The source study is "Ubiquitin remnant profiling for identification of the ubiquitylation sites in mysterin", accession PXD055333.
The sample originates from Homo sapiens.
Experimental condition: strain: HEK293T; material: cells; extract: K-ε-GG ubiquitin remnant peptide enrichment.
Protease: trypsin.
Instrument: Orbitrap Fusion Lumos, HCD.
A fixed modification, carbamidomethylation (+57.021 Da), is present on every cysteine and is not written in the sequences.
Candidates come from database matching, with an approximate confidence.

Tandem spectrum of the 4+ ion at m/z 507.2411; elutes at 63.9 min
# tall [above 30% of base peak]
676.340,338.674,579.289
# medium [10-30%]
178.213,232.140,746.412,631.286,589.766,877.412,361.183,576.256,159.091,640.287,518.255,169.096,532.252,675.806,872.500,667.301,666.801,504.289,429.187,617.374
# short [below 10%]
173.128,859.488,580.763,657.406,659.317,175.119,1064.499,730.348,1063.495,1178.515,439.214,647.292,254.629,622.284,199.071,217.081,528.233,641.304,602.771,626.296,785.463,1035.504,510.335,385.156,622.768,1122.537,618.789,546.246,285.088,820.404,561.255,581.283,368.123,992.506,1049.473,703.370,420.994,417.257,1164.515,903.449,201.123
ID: SK[+114.0429]RDEFWDTAPAFEGR
ID confidence: very strong
Elemental formula: C89H128N26O29
Matched intensity: 64%
Backbone bonds with an ion: 11 of 15
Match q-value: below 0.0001
Residues whose order the peaks leave open: S1-E5
Peak assignments: 175.119: y1; 232.140: y2; 361.183: y3; 254.629: y4++; 579.289: y5; 676.340: y6; 338.674: y6++; 730.348: b5; 877.412: b6; 439.214: b6++; 1063.495: b7; 532.252: b7++; 1178.515: b8; 589.766: b8++; 640.287: b9++; 675.806: b10++; 659.317: y6-NH3; 580.763: b8-H2O++; 631.286: b9-H2O++; 666.801: b10-H2O++; 1035.504: a7; 169.096: AP internal; 199.071: DT-H2O internal; 217.081: DT internal; 159.091: W immonium; 667.301: b10-H2O++ isotope; 1064.499: b7 isotope
Another precursor seems to contribute: HYQFASGAFLHIK/3 at m/z 506.93, with 429.187: b3; 510.335: y4; 576.256: b4; 647.292: b5; 657.406: y5; 785.463: y7; 872.500: y8; 1122.537: b10